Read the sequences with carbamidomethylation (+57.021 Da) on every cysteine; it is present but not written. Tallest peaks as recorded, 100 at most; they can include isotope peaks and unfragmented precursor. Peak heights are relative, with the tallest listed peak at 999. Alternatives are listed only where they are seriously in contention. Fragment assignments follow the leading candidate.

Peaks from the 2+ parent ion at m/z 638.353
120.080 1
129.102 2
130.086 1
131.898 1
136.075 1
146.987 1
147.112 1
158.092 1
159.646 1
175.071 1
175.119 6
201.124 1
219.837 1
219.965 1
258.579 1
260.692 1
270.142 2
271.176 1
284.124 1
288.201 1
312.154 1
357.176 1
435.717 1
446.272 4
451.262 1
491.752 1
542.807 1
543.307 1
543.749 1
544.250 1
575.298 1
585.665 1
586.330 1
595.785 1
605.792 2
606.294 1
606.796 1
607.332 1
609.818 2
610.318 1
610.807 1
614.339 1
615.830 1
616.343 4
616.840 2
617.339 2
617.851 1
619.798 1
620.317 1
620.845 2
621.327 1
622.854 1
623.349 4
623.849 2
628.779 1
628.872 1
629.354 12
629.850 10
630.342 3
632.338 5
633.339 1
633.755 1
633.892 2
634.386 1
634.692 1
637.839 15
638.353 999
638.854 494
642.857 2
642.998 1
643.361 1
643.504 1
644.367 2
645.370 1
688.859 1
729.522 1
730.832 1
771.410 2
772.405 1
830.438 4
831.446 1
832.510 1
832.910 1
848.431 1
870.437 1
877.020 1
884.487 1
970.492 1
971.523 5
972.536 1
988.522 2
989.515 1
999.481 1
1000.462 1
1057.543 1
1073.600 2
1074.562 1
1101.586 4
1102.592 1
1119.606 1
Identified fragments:
m/z 175.119: y1 +R
m/z 288.201: y2 +L
m/z 446.272: y4 +GT
m/z 632.338: y6 +GE
m/z 451.262: y8^2+ +LR
m/z 175.071: b2 +SS
m/z 644.367: b6
m/z 830.438: b8 +GE
m/z 988.522: b10 +GT
m/z 1101.586: b11 +L
m/z 158.092: y1-NH3
m/z 271.176: y2-NH3
m/z 771.410: y7-NH3
m/z 884.487: y8-NH3
m/z 971.523: y9-NH3
m/z 542.807: y10-NH3^2+
m/z 586.330: y11-NH3^2+
m/z 270.142: b3-H2O
m/z 357.176: b4-H2O
m/z 870.437: b9-NH3
m/z 435.717: b9-NH3^2+
m/z 970.492: b10-H2O
m/z 1073.600: a11
m/z 629.354: parent-H2O^2+
m/z 638.353: parent^2+
m/z 201.124: int. SI
m/z 543.307: y10-NH3^2+ iso1
m/z 629.850: parent-H2O^2+ iso1
m/z 633.339: y6 iso1
m/z 638.854: parent^2+ iso1
m/z 645.370: b6 iso1
m/z 831.446: b8 iso1
m/z 1102.592: b11 iso1
Call: SSISLRGEGTLR 0.99
Elemental formula: C52H94N18O19
Backbone bonds with an ion: 6 of 11
Measured neutral mass: 1274.691 Da
Order not shown by the fragments: I3-S4, L5-R6, G7-E8, G9-T10

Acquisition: Conditions of this sample: run type: standard. These are HCD spectra. Origin: chemical peptide synthesis.